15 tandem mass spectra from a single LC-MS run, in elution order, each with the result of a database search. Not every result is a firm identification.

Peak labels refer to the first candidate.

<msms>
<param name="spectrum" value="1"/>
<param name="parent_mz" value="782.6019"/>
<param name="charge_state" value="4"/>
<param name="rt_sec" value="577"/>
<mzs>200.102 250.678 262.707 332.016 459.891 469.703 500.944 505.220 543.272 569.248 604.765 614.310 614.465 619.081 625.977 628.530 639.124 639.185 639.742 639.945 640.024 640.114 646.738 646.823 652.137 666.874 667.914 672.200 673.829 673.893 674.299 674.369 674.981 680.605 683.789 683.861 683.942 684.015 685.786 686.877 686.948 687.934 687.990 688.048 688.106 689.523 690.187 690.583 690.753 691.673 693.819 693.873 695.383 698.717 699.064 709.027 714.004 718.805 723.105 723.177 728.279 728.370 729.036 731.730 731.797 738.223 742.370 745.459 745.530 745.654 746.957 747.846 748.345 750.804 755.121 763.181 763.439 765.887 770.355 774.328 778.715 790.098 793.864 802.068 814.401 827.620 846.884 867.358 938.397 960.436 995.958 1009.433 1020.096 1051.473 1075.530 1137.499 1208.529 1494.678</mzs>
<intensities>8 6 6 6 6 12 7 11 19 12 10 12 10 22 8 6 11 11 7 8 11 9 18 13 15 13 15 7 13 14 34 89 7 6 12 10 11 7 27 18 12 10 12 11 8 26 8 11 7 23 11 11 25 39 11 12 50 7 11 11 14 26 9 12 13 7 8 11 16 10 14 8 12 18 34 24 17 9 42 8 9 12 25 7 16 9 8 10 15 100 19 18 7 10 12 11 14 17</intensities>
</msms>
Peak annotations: y4 543.272, y5 +A 614.310, y6 +Q 742.370, y14 1494.678, y14²⁺ 747.846, y18²⁺ 960.436, y19²⁺ +A 995.958, b9 867.358, b10 +A 938.397, b10²⁺ 469.703, b11 +A 1009.433, b11²⁺ 505.220, b12 +Q 1137.499, b12²⁺ 569.248, b13 +A 1208.529, b13²⁺ 604.765, y20-NH3²⁺ 1051.473, y14²⁺ isotope 748.345
Likeliest peptide: AGQPHSSSDAAQAPAEQPHSSSDAAQAPC[Carbamidomethyl]PR[Methyl]
ID confidence: 40%
Other possibilities: something else, probability 60%

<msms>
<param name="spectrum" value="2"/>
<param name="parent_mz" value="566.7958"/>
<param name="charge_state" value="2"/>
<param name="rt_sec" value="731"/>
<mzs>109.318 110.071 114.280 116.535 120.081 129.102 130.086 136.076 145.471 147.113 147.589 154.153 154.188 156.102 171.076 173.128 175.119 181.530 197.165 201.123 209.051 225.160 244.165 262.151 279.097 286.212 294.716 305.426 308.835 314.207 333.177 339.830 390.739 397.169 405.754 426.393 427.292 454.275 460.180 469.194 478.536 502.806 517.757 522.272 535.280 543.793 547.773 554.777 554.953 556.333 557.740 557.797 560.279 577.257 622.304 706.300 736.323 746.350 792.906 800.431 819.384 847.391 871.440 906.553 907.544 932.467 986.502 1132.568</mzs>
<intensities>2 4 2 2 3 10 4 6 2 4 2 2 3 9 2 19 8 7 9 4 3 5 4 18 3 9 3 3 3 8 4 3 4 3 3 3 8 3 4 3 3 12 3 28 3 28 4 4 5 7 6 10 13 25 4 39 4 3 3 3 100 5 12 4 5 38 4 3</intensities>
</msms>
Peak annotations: y1 +R 175.119, y2 +S 262.151, y5 +GEE 577.257, y6 +E 706.300, y7 +L 819.384, y8 +L 932.467, b2 +K[Lactyl]L 314.207, b3 +L 427.292, b4 +E 556.333, b7 +GEE 871.440, a1 173.128, a2 286.212
Likeliest peptide: K[Lactyl]LLEGEESR
ID confidence: 75%
Other possibilities: something else, probability 25%

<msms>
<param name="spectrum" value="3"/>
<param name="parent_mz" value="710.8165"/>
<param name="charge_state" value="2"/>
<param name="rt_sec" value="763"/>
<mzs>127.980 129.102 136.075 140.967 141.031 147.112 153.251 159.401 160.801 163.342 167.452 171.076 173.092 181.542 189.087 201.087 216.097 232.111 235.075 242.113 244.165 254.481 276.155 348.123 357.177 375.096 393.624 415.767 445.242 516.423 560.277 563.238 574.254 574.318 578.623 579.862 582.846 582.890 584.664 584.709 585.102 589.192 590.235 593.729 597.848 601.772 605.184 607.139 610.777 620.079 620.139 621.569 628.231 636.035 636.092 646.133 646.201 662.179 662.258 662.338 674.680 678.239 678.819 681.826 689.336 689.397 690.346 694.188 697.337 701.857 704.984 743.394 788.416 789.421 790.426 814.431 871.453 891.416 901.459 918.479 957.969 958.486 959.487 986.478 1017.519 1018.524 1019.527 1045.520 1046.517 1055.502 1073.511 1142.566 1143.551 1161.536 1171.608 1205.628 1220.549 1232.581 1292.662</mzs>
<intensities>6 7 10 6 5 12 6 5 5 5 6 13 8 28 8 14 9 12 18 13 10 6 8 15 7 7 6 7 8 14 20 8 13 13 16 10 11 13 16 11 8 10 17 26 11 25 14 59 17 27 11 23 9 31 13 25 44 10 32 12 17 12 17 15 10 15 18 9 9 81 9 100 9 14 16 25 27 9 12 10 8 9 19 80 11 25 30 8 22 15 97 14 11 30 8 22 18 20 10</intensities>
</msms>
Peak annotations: y1 +K 147.112, y2 +E 276.155, y6 743.394, y7 +A 814.431, y8 +G 871.453, y9 +N[Deamidated] 986.478, y10 +S 1073.511, y11 +M[Oxidation] 1220.549, y11²⁺ 610.777, b2 +AE 201.087, b3 +M[Oxidation] 348.123, b7 678.239, y1-H2O 129.102, y10-H2O 1055.502, y11-H2O²⁺ 601.772, b6-H2O 589.192, a2 173.092, parent-CH4SO²⁺ 678.819
Likeliest peptide: AEM[Oxidation]SN[Deamidated]GAPQELEK
ID confidence: 99%

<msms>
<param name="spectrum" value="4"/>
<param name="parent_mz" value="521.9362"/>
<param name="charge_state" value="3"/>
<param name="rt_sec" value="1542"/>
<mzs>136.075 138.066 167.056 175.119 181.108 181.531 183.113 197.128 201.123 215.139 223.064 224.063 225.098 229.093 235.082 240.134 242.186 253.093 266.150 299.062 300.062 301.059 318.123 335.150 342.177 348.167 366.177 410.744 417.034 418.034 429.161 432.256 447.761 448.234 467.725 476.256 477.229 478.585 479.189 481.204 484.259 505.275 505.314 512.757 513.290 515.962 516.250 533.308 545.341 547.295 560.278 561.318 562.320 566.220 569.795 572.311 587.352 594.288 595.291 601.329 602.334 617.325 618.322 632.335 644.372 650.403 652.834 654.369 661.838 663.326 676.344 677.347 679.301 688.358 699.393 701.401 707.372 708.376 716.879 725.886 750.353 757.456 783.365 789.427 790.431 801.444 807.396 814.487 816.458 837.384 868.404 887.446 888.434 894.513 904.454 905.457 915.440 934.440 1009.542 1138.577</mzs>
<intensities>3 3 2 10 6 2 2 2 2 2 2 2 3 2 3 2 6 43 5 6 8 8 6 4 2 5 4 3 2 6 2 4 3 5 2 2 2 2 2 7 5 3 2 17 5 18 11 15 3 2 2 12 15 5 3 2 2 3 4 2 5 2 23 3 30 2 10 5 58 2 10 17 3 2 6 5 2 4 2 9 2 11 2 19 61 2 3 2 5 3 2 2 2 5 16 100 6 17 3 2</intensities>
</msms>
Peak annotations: y1 +R 175.119, y2 +C[Carbamidomethyl] 335.150, y3 +L 448.234, y5 +SQ 663.326, y6 +S 750.353, y7 +S 837.384, y8 +P 934.440, y8²⁺ 467.725, y9²⁺ +P 516.250, b2 +PV 197.128, b6 533.308, y2-NH3 318.123, a6 505.314
Likeliest peptide: PVAPPAPPSSSQLC[Carbamidomethyl]R
ID confidence: 90%

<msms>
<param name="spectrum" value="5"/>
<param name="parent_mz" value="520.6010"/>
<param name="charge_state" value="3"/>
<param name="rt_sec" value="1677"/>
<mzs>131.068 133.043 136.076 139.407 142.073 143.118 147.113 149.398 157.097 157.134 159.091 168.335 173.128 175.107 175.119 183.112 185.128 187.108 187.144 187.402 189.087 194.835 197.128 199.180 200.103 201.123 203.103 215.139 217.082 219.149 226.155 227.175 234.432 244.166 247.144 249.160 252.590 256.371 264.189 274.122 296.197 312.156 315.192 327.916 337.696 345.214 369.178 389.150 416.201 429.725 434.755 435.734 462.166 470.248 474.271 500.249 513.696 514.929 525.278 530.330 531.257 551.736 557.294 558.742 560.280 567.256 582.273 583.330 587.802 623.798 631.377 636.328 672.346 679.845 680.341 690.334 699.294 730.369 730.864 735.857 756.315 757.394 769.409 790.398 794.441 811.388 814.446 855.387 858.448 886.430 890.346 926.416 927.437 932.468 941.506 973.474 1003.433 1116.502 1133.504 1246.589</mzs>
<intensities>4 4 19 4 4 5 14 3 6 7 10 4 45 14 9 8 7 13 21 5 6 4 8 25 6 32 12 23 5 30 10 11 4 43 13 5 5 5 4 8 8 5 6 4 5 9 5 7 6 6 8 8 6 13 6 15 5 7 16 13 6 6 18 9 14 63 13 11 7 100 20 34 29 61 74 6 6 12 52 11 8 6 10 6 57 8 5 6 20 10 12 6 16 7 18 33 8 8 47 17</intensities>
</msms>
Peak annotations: y1 +K 147.113, y2 +P 244.166, y5 +SGH 525.278, y6 +F 672.346, y7 +K[Carboxymethyl] 858.448, y7²⁺ 429.725, y8 +D 973.474, y9 +C[Carbamidomethyl] 1133.504, y9²⁺ 567.256, y10 +L 1246.589, y10²⁺ 623.798, y10³⁺ 416.201, y11²⁺ +I 680.341, y12²⁺ +T 730.864, b2 +VT 201.123, y2-H2O 226.155, y9-NH3²⁺ 558.742, b2-H2O 183.112, b3-H2O 296.197, a2 173.128, parent-NH3³⁺ 514.929, int(TI-CO) 187.144, int(TI-H2O) 197.128, int(IL-CO) 199.180, int(TI) 215.139, int(IL) 227.175, int(LC[Carbamidomethyl]) 274.122, int(LC[Carbamidomethyl]D) 389.150, int(C[Carbamidomethyl]DK[Carboxymethyl]) 462.166, C(cam) immonium 133.043
Likeliest peptide: VTILC[Carbamidomethyl]DK[Carboxymethyl]FSGHPK
ID confidence: 75%
Other possibilities: something else, probability 25%

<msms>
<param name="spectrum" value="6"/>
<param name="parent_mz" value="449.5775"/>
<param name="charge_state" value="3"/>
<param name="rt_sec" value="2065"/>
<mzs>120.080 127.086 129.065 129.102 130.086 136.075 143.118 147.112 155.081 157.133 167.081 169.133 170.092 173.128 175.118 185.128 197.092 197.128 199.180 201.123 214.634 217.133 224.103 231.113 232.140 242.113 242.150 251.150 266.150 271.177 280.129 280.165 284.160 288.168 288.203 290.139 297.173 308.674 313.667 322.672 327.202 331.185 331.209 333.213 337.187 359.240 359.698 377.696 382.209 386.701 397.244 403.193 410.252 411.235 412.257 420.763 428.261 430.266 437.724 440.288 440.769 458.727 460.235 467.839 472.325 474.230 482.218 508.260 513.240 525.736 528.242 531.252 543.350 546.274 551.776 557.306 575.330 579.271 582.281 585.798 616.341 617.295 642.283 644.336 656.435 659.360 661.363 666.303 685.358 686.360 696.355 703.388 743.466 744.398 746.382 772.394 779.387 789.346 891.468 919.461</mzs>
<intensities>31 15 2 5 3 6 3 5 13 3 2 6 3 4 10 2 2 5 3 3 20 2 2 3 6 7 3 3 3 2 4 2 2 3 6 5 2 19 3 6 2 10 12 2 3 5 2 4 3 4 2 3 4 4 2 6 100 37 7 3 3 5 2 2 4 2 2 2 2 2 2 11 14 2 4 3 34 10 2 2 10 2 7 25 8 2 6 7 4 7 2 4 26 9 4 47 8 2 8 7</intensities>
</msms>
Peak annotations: -
Likeliest peptide: no confident match

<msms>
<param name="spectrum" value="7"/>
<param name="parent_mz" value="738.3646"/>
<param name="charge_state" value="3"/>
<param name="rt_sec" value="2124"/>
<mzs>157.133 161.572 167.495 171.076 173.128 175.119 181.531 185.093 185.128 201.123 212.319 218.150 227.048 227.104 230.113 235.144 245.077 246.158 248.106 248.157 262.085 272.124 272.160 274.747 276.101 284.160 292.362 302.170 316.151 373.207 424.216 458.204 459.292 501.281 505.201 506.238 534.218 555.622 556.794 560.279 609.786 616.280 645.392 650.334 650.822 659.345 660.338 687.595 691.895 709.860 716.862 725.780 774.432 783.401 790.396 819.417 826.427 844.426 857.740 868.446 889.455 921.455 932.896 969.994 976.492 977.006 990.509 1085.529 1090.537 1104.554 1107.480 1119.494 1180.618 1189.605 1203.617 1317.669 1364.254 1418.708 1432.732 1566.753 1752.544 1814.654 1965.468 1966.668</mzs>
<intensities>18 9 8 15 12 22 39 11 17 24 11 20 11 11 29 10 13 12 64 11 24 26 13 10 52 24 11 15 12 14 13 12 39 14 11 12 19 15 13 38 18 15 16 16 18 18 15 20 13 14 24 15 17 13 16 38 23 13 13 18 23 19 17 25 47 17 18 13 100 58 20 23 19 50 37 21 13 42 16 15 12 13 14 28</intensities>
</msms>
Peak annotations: -
Likeliest peptide: unknown

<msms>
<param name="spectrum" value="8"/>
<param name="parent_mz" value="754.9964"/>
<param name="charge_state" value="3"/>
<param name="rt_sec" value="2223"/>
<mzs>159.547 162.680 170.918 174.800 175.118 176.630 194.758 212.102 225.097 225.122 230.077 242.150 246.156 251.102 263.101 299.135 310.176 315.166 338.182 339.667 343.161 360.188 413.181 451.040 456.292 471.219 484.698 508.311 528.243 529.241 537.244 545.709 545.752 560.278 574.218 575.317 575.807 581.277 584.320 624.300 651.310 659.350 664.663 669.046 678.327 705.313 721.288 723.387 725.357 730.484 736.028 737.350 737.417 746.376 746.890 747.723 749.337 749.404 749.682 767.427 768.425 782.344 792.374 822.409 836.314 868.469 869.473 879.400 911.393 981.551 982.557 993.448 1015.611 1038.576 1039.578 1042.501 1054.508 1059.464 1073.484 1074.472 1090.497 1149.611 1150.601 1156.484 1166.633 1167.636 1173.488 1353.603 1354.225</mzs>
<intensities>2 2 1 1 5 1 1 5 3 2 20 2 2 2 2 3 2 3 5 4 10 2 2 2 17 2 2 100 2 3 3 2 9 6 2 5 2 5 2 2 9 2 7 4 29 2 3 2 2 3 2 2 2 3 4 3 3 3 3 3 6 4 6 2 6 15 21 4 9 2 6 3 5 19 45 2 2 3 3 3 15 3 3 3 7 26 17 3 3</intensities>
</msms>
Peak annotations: y2 +YK 310.176, y4 +PC[Propionamide] 581.277, y5 +P 678.327, y5²⁺ 339.667, y6 +N 792.374, y7 +S 879.400, y8 +N 993.448, y9 +P 1090.497, y9²⁺ 545.752, b2 +HS 225.097, b3 +I 338.182, b6 +PSE 651.310, b7 +M 782.344, b8 +E 911.393, b10 +FD 1173.488, y9-NH3²⁺ 537.244, int(PNS) 299.135, int(PSEME) 574.218, int(PSEMEF) 721.288
Likeliest peptide: HSIPSEMEFDPNSNPPC[Propionamide]YK
ID confidence: 70%
Other possibilities: something else, probability 30%

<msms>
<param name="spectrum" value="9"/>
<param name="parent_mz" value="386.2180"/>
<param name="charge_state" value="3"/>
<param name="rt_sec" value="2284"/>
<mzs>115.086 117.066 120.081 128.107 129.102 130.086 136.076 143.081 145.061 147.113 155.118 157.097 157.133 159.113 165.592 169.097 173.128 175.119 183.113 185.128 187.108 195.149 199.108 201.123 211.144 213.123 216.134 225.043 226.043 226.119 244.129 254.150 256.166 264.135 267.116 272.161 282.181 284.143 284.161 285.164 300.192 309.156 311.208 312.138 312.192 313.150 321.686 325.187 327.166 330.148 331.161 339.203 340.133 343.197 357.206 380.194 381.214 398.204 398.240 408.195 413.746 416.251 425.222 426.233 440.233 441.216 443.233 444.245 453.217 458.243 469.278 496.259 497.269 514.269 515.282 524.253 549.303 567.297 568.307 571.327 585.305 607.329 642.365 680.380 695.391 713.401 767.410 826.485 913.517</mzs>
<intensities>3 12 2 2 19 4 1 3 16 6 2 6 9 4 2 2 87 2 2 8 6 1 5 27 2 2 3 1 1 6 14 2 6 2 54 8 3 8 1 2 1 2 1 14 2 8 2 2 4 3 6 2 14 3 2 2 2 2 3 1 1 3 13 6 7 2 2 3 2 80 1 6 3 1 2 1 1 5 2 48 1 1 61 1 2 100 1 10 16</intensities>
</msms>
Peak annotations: -
Likeliest peptide: not identified

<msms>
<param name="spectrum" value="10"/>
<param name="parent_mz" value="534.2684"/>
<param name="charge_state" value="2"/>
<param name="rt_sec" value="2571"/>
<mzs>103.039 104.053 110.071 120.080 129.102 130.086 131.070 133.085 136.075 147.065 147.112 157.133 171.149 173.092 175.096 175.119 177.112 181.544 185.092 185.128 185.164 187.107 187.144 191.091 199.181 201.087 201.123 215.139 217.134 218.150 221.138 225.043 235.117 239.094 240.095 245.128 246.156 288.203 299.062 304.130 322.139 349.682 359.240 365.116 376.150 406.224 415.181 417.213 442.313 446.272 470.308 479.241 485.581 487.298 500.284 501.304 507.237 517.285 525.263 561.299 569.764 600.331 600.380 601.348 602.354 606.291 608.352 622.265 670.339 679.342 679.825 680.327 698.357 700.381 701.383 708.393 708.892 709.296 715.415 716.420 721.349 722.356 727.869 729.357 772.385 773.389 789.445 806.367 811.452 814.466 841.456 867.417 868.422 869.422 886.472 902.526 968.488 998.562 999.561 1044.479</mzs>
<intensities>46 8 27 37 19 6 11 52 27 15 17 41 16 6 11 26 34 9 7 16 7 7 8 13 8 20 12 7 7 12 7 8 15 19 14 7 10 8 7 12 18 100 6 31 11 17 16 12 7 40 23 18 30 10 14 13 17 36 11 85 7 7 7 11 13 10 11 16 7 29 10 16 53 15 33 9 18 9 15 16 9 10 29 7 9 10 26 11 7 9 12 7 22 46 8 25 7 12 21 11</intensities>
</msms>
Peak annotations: y1 +R 175.119, y2 +A 246.156, y3 +I 359.240, y4 +S 446.272, y5 +D 561.299, y6 +H 698.357, y6²⁺ 349.682, y7²⁺ +L 406.224, b4 507.237, b5 +D 622.265, b6 +S 709.296, a4 479.241, parent-H2O²⁺ 525.263, H immonium 110.071
Likeliest peptide: C[Pyro-carbamidomethyl]LLHDSIAR
ID confidence: 75%
Other possibilities: something else, probability 25%

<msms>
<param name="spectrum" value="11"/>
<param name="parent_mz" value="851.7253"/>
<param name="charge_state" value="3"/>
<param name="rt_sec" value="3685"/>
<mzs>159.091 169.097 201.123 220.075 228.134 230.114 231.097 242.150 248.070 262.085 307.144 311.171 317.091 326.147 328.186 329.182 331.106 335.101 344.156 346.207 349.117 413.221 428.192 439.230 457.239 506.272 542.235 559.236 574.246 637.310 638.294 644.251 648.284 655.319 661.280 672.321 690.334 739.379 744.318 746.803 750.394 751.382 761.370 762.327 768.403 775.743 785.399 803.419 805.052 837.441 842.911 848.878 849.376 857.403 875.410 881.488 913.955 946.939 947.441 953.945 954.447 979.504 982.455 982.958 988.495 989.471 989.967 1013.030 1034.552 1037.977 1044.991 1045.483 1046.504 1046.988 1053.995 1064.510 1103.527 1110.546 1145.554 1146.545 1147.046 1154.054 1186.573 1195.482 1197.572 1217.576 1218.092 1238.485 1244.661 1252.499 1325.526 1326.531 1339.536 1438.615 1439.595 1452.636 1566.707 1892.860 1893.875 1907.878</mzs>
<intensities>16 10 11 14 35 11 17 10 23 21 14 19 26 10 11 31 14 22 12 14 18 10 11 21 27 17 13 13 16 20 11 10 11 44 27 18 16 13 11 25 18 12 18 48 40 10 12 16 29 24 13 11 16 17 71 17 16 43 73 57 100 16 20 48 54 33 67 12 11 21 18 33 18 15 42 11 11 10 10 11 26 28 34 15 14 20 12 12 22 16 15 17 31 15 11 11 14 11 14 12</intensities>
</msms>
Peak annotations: y2 +C[Carbamidomethyl]K 307.144, y4 +YC[Propionamide] 644.251, y9 1195.482, y10 +G 1252.499, y11 +S 1339.536, y12 +L 1452.636, y14²⁺ +ML 848.878, y16²⁺ +PI 953.945, y17²⁺ +A 989.471, b2 +C[Carbamidomethyl]S 248.070, b3 +S 335.101, y18-NH3²⁺ 1044.991, b3-H2O 317.091, b18-NH3 1892.860, b18-NH3²⁺ 946.939, a2 220.075, y14²⁺ isotope 849.376, b18-NH3²⁺ isotope 947.441, y16²⁺ isotope 954.447, y17²⁺ isotope 989.967, y18-NH3²⁺ isotope 1045.483, b18-NH3 isotope 1893.875
Likeliest peptide: C[Carbamidomethyl]SSLQAPIMLLSGHEGEVYC[Propionamide]C[Carbamidomethyl]K
ID confidence: 65%
Other possibilities: something else, probability 35%

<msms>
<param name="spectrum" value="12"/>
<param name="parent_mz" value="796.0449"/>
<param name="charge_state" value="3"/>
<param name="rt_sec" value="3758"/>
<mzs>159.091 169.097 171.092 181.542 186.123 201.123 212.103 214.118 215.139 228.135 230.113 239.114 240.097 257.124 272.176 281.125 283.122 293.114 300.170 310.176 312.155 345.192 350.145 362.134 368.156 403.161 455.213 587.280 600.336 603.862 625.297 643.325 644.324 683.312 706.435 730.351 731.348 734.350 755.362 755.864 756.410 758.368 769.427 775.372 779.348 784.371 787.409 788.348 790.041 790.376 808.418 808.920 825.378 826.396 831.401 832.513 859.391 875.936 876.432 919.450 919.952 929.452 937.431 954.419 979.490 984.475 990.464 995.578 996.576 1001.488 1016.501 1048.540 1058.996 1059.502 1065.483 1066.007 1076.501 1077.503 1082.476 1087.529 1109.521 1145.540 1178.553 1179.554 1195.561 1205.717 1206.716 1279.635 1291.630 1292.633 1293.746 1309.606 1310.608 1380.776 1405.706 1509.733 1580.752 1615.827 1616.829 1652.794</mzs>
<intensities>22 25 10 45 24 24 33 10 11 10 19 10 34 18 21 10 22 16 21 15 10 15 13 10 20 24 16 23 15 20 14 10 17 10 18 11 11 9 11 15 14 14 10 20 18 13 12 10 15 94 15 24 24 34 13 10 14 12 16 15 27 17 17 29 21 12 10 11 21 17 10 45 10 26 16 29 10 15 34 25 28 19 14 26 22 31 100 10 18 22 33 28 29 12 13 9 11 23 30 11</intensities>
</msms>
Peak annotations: y2 +YK 310.176, y4 +EW 625.297, y6 +AE 825.378, y7 +E 954.419, y8 +Q 1082.476, y9 +L 1195.561, y10 +N 1309.606, y11 +K[Lactyl] 1509.733, y11²⁺ 755.362, y12 +A 1580.752, y13²⁺ +A 826.396, y14²⁺ +V 875.936, y15²⁺ +S 919.450, b2 +QQ 257.124, b2-H2O 239.114, b2-NH3 240.097, b3-NH3 403.161, b7-H2O 788.348, b8-H2O 859.391, b9-H2O 1059.502, b10-H2O²⁺ 587.280, b16-NH3²⁺ 937.431, parent-H2O³⁺ 790.041, parent-NH3³⁺ 790.376, W immonium 159.091, y11²⁺ isotope 755.864, y14²⁺ isotope 876.432, y15²⁺ isotope 919.952, y10 isotope 1310.608
Likeliest peptide: QQYESVAAK[Lactyl]NLQEAEEWYK
ID confidence: 65%
Other possibilities: something else, probability 35%

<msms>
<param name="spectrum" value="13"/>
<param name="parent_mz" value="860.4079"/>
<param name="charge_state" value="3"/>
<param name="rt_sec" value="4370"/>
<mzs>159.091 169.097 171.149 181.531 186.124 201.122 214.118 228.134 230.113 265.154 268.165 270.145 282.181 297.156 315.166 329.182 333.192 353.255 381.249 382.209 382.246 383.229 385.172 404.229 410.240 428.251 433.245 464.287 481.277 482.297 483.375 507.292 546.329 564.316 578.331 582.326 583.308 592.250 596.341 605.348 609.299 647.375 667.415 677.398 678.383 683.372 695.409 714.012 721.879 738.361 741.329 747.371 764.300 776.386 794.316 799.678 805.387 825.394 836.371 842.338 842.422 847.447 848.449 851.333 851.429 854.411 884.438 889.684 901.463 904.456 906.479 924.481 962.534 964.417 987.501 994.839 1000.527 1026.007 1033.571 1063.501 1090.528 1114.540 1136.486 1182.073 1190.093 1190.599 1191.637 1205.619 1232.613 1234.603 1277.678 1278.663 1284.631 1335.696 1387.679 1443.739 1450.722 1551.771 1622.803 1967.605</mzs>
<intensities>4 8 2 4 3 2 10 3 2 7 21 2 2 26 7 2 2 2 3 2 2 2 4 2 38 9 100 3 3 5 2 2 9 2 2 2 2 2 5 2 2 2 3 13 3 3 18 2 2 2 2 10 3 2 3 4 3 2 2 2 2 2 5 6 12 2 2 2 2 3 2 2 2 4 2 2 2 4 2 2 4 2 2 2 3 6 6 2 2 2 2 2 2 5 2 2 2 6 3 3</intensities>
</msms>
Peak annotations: y4 592.250, y6 +GD 764.300, y7 +S 851.333, y8 +L 964.417, b9 901.463, b10 +V 1000.527, b3-H2O 282.181, b9-NH3 884.438, parent-H2O³⁺ 854.411, W immonium 159.091
Likeliest peptide: LVSASTDNIVSQWDVLSGDC[Propionamide]DQR
ID confidence: 35%
Other possibilities: something else, probability 65%

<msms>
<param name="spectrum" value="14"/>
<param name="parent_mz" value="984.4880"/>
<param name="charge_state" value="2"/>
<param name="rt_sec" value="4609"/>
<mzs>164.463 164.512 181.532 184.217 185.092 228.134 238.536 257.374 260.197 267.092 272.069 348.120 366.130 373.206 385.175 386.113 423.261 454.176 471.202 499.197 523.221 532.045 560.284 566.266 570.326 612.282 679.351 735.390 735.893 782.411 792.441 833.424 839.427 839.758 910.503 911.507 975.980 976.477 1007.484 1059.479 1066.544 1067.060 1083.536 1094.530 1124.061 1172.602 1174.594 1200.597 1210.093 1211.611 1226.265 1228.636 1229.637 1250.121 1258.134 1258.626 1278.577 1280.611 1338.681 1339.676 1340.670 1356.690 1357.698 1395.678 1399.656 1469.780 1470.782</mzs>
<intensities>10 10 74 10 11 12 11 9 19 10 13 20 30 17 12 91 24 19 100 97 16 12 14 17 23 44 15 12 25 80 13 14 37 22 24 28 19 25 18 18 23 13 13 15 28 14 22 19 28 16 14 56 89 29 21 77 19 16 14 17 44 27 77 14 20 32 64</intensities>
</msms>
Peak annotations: y2 +LK 260.197, y3 +Y 423.261, y4 +F 570.326, y6 +PD 782.411, y7 +K 910.503, y10 +GNF 1228.636, y11 +Q 1356.690, y12 +L 1469.780, y12²⁺ 735.390, b2 +C[Carbamidomethyl]Q[Ammonia-loss] 272.069, b3 +N 386.113, b4 +I 499.197, b5 +L 612.282, y10-NH3 1211.611, y11-H2O 1338.681, y11-NH3 1339.676, a4 471.202, parent-NH3²⁺ 975.980, int(PDFY) 523.221, parent-NH3²⁺ isotope 976.477
Likeliest peptide: C[Carbamidomethyl]Q[Ammonia-loss]NILQGNFKPDFYLK
ID confidence: 55%
Other possibilities: C[Carbamidomethyl]QN[Ammonia-loss]ILQGNFKPDFYLK, probability 20%; something else, probability 25%

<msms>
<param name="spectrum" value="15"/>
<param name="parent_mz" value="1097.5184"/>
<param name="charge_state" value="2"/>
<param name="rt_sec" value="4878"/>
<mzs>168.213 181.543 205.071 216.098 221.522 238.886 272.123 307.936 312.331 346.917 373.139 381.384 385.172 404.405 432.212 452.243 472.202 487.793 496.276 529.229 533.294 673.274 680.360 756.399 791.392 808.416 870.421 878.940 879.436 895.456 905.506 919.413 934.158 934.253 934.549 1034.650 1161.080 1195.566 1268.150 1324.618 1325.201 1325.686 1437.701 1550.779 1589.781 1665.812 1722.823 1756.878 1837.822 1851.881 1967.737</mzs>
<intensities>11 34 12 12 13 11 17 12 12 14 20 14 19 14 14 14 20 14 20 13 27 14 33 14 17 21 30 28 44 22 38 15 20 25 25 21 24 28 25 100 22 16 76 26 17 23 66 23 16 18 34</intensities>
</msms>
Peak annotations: y5 533.294, y6 +F 680.360, y7 +Q 808.416, y8 +S 895.456, y10 +H[Oxidation]F 1195.566, y11 +E 1324.618, y12 +I 1437.701, y13 +L 1550.779, y14 +D 1665.812, y15 +G 1722.823, y16 +E 1851.881, b3 +GDV 272.123, b5 +AE 472.202, b6 +G 529.229, b9 +DLI 870.421, y7-NH3 791.392, int(SQ) 216.098
Likeliest peptide: GDVAEGDLIEH[Oxidation]FSQFGTVEK
ID confidence: 75%
Other possibilities: something else, probability 25%

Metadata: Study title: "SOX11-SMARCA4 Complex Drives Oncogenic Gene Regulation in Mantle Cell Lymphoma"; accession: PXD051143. Origin (species): Homo sapiens. Proximity labeling (BioID2) was used to identify nuclear proteins that interact with the SOX11 transcription factor in a mantle cell lymphoma cell line. Cells expressing doxycycline-inducible BioID2-SOX11 fusion or BioID2 alone were biotin-labelled, and biotinylated nuclear proteins were pulled down with streptavidin, with three biological replicates per condition. Sample conditions: strain: JVM2; material: nuclear protein extract; genotype: BioID2 only (control); treatment: doxycycline 0.1 ug/mL and biotin 50 uM; time: 24 h; extract: streptavidin pull-down of biotinylated proteins. Peptides were generated by digestion with trypsin. How were the spectra acquired? On Orbitrap Fusion Lumos, using HCD.